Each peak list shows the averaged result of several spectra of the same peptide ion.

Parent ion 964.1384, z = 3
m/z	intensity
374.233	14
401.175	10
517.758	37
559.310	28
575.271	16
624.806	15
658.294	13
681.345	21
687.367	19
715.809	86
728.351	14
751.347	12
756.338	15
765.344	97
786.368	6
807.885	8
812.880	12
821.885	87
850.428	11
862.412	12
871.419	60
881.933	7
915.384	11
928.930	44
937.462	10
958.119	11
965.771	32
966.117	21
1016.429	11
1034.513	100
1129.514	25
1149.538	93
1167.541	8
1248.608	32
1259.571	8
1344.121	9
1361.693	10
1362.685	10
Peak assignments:
y4 374.233
y6 +GQ 559.310
y7 +Q 687.367
y8 +Y 850.428
y9 +S 937.462
y10 +P 1034.513
y10(2+) 517.758
y11 +D 1149.538
y11(2+) 575.271
y12 +V 1248.608
y12(2+) 624.806
y13 +L 1361.693
y13(2+) 681.345
b9 915.384
b10 +T 1016.429
b11 +I 1129.514
b12(2+) +W 658.294
b13(2+) +D 715.809
b14(2+) +V 765.344
b15(2+) +L 821.885
b16(2+) +V 871.419
b17(2+) +D 928.930
b25(2+) 1344.121
b14-18(2+) 756.338
b15-18(2+) 812.880
b16-18(2+) 862.412
precursor-18(3+) 958.119
internal WDV 401.175
y13 13C 1362.685
First choice: ATSDHAFNATIWDVLVDPSYQGQGLGK
Estimated probability: 0.99
PTMs: none
Explained intensity: 89%
Bond coverage: 15 of 26

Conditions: The material is from Zea mays. The data were collected using CID fragmentation.